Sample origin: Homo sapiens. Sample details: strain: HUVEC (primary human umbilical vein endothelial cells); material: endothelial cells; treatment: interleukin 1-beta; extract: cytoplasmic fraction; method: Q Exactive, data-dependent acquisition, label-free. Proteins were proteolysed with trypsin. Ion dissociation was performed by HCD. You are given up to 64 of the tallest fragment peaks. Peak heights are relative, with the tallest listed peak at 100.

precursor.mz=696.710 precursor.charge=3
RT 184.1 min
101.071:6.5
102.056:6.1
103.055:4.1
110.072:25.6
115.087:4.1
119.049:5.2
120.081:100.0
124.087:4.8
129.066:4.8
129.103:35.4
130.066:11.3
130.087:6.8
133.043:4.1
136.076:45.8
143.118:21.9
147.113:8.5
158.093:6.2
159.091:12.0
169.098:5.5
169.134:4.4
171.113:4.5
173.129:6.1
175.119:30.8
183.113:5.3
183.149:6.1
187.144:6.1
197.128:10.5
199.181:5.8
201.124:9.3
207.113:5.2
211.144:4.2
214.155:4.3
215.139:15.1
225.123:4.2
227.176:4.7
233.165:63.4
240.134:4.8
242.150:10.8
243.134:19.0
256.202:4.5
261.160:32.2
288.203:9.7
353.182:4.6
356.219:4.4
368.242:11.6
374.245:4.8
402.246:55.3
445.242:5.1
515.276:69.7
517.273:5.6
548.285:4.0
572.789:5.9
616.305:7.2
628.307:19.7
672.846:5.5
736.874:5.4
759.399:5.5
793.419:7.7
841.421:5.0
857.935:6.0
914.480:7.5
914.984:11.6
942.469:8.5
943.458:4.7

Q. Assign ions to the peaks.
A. 175.119 is y1 +R, 402.246 is y4 +AGV, 517.273 is y5 +D, 759.399 is y7 +LE, 515.276 is y9(2+) +NR, 572.789 is y10(2+) +N[+0.9840], 616.305 is y11(2+) +S, 672.846 is y12(2+) +I, 736.874 is y13(2+) +Q, 793.419 is y14(2+) +L, 857.935 is y15(2+) +E, 914.480 is y16(2+) +L, 261.160 is b2 +FL, 374.245 is b3 +L, 158.093 is y1-NH3, 628.307 is y6-H2O, 233.165 is a2, 129.066 is internal-AG, 173.129 is internal-IS-CO, 183.113 is internal-IS-H2O, 199.181 is internal-LL-CO, 201.124 is internal-IS, 214.155 is internal-LQ-CO, 215.139 is internal-LE-CO, 225.123 is internal-LE-H2O, 227.176 is internal-LL, 242.150 is internal-LQ, 243.134 is internal-LE, 356.219 is internal-LLE, 101.071 is Imm-Q, 102.056 is Imm-E, 120.081 is Imm-F, 914.984 is y16(2+) iso1

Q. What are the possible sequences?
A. FLLELQISN[+0.9840]NRLEDAGVR [95%]